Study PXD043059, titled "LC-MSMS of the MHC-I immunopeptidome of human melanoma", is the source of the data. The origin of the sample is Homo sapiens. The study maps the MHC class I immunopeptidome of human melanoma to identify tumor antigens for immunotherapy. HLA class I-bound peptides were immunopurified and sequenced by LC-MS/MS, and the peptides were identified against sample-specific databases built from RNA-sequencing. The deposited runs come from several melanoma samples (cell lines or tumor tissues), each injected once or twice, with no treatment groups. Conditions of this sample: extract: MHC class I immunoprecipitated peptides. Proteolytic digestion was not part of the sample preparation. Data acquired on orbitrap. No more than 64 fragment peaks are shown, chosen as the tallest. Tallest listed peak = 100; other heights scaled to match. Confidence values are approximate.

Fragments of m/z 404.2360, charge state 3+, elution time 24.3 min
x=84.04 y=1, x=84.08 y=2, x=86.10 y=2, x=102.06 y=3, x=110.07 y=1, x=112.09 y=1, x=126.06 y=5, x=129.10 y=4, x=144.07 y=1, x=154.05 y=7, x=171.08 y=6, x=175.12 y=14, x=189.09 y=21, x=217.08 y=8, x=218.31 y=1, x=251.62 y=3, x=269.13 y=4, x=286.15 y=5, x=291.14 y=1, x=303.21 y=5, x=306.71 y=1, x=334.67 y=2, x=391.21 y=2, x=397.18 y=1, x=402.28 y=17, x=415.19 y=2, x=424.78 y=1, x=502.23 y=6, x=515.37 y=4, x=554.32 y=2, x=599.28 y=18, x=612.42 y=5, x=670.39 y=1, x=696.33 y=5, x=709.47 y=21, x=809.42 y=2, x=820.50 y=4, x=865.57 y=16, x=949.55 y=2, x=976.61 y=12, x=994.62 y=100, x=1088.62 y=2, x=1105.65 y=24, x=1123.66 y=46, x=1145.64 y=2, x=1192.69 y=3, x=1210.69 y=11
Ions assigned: 175.12 y1 +R | 303.21 y2 +K | 402.28 y3 +V | 515.37 y4 +I | 612.42 y5 +P | 306.71 y5(2+) | 709.47 y6 +P | 865.57 y7 +R | 994.62 y8 +E | 1123.66 y9 +E | 217.08 b2 +SE | 502.23 b4 +ER | 251.62 b4(2+) | 599.28 b5 +P | 696.33 b6 +P | 809.42 b7 +I | 424.78 y7-NH3(2+) | 976.61 y8-H2O | 1105.65 y9-H2O | 291.14 b5-H2O(2+) | 189.09 a2 | 1210.69 prec | 286.15 internal ER | 397.18 internal EER-H2O | 415.19 internal EER | 84.04 E-H2O immonium | 84.08 K-NH3 immonium | 86.10 L/I immonium | 102.06 E immonium | 112.09 R-NH3 immonium
Ranking: {"SEERPPIVKR": "99%"}
Chemical formula: C52H91N17O16; Theoretical neutral mass: 1209.6830 Da; Error: +2.6 ppm; Explained intensity: 88%; Source protein: Transforming growth factor-beta receptor-associated protein 1 (TGFBRAP1, Q8WUH2); Protein positions: 206-215; Organism: Homo sapiens; Neutral mass: 1209.686 Da